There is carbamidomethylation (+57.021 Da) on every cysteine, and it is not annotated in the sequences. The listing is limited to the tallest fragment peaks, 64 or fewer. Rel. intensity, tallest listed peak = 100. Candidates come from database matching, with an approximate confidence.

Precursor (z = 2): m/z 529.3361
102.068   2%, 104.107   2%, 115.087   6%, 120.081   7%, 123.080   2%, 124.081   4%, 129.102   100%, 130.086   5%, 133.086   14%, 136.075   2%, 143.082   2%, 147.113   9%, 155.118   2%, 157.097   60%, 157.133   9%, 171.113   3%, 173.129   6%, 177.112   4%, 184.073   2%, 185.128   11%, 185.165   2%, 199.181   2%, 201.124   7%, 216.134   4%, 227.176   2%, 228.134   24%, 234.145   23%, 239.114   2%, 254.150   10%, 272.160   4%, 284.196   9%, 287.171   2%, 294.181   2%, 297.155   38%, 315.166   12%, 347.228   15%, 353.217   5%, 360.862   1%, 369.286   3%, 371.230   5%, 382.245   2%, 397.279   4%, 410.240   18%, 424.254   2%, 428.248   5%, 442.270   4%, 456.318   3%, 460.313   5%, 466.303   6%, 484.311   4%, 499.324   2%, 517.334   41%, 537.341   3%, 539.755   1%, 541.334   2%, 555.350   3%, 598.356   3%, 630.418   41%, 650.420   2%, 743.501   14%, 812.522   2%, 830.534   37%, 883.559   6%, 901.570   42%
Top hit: (carb)-IASLLGLLSK
How sure: 99%
Theoretical neutral mass: 1056.6543 Da; Matched intensity: 83%; Backbone bonds with an ion: 9 of 9; From protein: Integrator complex subunit 4 (INTS4, Q96HW7); Location: 92-101; Neutral mass: 1056.658 Da; Order not fixed by the main ion series: none
Ion assignments:
mz,ion
129.102,a1
157.097,b1
901.570,y9
517.334,y5
630.418,y6
297.155,b3-H2O
830.534,y8
228.134,b2
234.145,y2
410.240,b4-H2O
347.228,y3
743.501,y7
315.166,b3
254.150,ASL-H2O internal
284.196,LLG internal
147.113,y1
201.124,SL internal
883.559,y9-H2O
173.129,SL-CO internal
130.086,y1-NH3
460.313,y4
371.230,SLLG internal
428.248,b4
272.160,ASL internal
397.279,LLGL internal
216.134,y2-H2O
598.356,b6
171.113,LG internal
199.181,LL-CO internal
541.334,b5
287.171,a3
812.522,y8-H2O
499.324,y5-H2O
227.176,LL internal

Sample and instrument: The sample was sourced from Homo sapiens. The sample: material: cell line; strain: SNU119. The peptides come from proteins digested with trypsin. Fragmentation | HCD.